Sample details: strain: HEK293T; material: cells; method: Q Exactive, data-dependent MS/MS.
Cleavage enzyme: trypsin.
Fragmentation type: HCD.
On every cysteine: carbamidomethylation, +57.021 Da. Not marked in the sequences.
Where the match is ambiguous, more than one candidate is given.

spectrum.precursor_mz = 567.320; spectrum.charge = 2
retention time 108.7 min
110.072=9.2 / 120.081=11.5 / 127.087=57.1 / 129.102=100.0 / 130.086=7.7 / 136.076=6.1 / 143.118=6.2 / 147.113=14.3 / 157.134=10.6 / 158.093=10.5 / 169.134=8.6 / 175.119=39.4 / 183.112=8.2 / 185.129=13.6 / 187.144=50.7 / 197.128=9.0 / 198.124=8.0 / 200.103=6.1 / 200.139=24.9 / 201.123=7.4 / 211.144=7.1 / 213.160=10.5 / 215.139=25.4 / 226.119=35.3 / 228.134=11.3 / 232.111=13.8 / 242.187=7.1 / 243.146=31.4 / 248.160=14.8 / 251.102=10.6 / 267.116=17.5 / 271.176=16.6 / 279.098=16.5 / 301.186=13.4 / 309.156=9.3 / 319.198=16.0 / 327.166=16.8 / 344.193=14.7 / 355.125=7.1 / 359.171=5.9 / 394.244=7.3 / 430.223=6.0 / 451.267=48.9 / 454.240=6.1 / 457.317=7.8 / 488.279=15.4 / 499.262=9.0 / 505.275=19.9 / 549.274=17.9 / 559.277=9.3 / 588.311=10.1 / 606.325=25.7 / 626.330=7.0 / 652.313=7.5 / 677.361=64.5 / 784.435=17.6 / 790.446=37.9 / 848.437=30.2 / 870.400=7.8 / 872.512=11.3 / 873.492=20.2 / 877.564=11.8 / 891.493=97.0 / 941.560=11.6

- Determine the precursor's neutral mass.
  In daltons, 1132.625, from (m/z − 1.00728) × 2.

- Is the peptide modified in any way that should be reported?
  Yes, report carbamylation on the N-terminus.

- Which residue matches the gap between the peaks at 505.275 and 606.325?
  That is a gap of 101.050, so it matches threonine (T) (residue mass 101.048).

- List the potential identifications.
  [Carbamyl]-AKTLATWATK, 0.99

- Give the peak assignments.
  129.102,y1-H2O
130.086,y1-NH3
147.113,y1
226.119,b2-NH3
243.146,b2
248.160,y2
301.186,y3-H2O
319.198,y3
327.166,b3-NH3
344.193,b3
359.171,internal ATW
505.275,y4
588.311,y5-H2O
606.325,y5
677.361,y6
790.446,y7
891.493,y8

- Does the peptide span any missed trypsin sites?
  1; cleavage was missed after K2.

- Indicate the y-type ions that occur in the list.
  y1, y2, y3, y4, y5, y6, y7 and y8.

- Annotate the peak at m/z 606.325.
  The peak at m/z 606.325 is y5: the last 5 residues (TWATK), charge 1+.

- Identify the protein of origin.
  Importin subunit beta-1 (KPNB1, Q14974), residues 858 to 867.